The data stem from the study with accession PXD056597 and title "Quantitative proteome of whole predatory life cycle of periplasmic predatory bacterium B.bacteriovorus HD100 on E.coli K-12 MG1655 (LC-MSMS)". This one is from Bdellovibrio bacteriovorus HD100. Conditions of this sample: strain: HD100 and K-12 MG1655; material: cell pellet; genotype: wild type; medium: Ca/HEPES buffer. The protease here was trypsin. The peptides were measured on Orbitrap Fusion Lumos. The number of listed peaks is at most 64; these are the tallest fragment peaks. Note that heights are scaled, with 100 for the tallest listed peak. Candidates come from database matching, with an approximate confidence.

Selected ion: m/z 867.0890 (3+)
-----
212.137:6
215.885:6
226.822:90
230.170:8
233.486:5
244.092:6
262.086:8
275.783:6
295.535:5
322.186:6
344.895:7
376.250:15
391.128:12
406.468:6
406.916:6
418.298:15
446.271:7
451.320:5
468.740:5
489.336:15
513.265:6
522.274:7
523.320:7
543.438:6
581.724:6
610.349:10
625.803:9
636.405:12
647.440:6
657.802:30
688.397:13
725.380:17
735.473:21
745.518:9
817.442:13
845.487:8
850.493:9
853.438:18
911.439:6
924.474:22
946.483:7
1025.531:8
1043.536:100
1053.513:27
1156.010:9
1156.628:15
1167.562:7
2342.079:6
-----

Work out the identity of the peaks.
y4 = 446.271, y6 +EI = 688.397, y7 +E = 817.442, y8 +E = 946.483, y9 +P = 1043.536, y9^2+ = 522.274, y10 +L = 1156.628, b1 +(tmtpro)-A = 376.250, b2 +F = 523.320, b3 +S = 610.349, b4 +D = 725.380, b5 +Q = 853.438, b6 +A = 924.474, b7 +E = 1053.513, b8 +N = 1167.562, y9-H2O = 1025.531, y9-H2O^2+ = 513.265, internal DQ = 244.092, internal NM(ox) = 262.086, internal ENM(ox) = 391.128

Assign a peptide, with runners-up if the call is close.
* (tmtpro)-AFSDQAENM(ox)ELPEEEISLAR (99%)